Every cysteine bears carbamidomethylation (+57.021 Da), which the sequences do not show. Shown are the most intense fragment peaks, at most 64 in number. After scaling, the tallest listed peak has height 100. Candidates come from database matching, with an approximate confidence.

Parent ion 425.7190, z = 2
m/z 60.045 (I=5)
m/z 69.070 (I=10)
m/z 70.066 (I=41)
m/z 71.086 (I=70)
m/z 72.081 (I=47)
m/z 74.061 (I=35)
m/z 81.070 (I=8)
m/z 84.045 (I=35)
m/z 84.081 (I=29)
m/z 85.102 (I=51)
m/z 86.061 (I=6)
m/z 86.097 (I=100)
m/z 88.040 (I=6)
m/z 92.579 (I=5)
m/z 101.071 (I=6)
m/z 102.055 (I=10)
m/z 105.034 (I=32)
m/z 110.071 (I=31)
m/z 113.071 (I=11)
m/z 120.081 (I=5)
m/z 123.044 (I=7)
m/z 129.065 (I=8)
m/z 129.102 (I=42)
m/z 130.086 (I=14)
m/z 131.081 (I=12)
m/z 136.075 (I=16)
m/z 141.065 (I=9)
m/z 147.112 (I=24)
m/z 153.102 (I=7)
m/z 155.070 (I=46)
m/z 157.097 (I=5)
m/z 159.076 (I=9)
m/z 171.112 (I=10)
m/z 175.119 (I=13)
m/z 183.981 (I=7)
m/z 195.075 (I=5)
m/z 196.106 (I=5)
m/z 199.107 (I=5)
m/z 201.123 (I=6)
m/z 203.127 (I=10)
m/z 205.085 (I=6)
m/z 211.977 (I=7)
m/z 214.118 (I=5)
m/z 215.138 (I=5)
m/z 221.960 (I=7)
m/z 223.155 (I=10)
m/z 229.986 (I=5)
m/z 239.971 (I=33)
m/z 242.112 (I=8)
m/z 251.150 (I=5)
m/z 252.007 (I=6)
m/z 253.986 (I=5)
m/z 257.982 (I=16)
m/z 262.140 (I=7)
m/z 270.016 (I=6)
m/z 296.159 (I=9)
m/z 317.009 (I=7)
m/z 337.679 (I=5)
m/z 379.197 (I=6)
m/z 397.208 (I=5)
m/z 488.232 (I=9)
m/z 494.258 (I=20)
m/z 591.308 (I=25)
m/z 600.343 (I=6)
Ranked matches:
- GTTPPSYK [0.98]
Intensity explained: 31%; From protein: Hyaluronan and proteoglycan link protein 2 (HAPLN2, Q9GZV7); Position in protein: 60-67; Organism: Homo sapiens; Precursor neutral mass: 849.423 Da; Peptide ends: one end was not made by the enzyme; Stretches of unproven order: G1-T2, S6-Y7
Explained peaks:
147.112: y_1
397.208: y_3
494.258: y_4
591.308: y_5
296.159: y_5++
159.076: b_2
129.102: y_1-H2O
130.086: y_1-NH3
379.197: y_3-H2O
337.679: y_6-H2O++
141.065: b_2-H2O
242.112: b_3-H2O
131.081: a_2
60.045: imm. S
70.066: imm. P
74.061: imm. T
84.081: imm. K-NH3
136.075: imm. Y

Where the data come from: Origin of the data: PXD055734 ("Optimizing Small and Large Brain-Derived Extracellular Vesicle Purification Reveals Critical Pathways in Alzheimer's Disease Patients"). Species of origin: Homo sapiens. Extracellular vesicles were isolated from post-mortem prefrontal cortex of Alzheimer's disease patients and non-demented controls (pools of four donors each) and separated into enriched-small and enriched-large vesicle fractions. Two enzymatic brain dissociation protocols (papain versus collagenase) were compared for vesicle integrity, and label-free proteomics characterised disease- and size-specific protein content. Sample conditions: material: brain-derived extracellular vesicles (prefrontal cortex, post-mortem); clinical group: Alzheimer's disease; extract: enriched-small extracellular vesicles; brain dissociation enzyme: collagenase. Digest: trypsin. How were the spectra acquired? On Q Exactive, using HCD.